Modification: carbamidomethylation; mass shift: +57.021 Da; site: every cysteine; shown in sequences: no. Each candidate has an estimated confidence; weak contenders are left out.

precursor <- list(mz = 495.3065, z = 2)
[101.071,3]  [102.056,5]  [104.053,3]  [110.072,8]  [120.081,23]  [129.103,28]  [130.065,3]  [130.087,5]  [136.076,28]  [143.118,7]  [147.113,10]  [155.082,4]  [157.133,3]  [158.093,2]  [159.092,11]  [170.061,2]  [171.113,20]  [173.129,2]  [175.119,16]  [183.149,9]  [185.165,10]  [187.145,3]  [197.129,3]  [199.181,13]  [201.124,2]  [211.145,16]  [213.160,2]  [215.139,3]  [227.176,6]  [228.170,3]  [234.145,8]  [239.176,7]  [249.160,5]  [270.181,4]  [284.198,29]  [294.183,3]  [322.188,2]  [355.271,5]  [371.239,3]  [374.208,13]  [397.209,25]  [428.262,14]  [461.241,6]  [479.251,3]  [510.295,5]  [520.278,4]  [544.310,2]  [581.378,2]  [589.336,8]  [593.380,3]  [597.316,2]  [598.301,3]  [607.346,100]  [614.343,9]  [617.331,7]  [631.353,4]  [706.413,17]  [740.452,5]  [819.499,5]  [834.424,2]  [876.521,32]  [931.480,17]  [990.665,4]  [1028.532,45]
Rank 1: IGLVPLYSK 99%
Modifications: none
Theoretical neutral mass: 988.5957 Da
Explained intensity: 60%
Bonds covered: 8 of 8
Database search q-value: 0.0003
From protein: Plastid-encoded RNA polymerase subunit alpha (Tb03.5L5.710, Q580S5)
Organism: Trypanosoma brucei
Precursor neutral mass: 988.598 Da
Matched peaks:
[101.071,3] [none]  [102.056,5] [none]  [104.053,3] [none]  [110.072,8] [none]  [120.081,23] [none]  [129.103,28] [y1-H2O]  [130.065,3] [none]  [130.087,5] [y1-NH3]  [136.076,28] [imm(Y)]  [143.118,7] [a2]  [147.113,10] [y1]  [155.082,4] [none]  [157.133,3] [none]  [158.093,2] [none]  [159.092,11] [none]  [170.061,2] [none]  [171.113,20] [b2]  [173.129,2] [none]  [175.119,16] [none]  [183.149,9] [int(PL-CO)]  [185.165,10] [int(LV-CO)]  [187.145,3] [none]  [197.129,3] [int(VP)]  [199.181,13] [none]  [201.124,2] [none]  [211.145,16] [int(PL)]  [213.160,2] [int(LV)]  [215.139,3] [none]  [227.176,6] [none]  [228.170,3] [none]  [234.145,8] [y2]  [239.176,7] [none]  [249.160,5] [none]  [270.181,4] [int(GLV)]  [284.198,29] [b3]  [294.183,3] [none]  [322.188,2] [none]  [355.271,5] [none]  [371.239,3] [none]  [374.208,13] [int(PLY)]  [397.209,25] [y3]  [428.262,14] [none]  [461.241,6] [int(PLYS)]  [479.251,3] [none]  [510.295,5] [y4]  [520.278,4] [none]  [544.310,2] [none]  [581.378,2] [none]  [589.336,8] [y5-H2O]  [593.380,3] [none]  [597.316,2] [none]  [598.301,3] [none]  [607.346,100] [y5]  [614.343,9] [none]  [617.331,7] [none]  [631.353,4] [none]  [706.413,17] [y6]  [740.452,5] [none]  [819.499,5] [y7]  [834.424,2] [none]  [876.521,32] [y8]  [931.480,17] [none]  [990.665,4] [none]  [1028.532,45] [none]

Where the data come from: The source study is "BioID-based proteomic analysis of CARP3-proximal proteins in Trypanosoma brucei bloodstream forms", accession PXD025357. The sample analysed here came from Trypanosoma brucei. The study asks which proteins lie close to the flagellar tip protein CARP3, which is needed for social motility and tsetse fly salivary gland colonization in Trypanosoma brucei. Sample details: material: cells; time: bloodstream form. For digestion, trypsin was used. Instrument | Q Exactive. Fragments with a clear isotope pattern were recalculated as singly charged ions.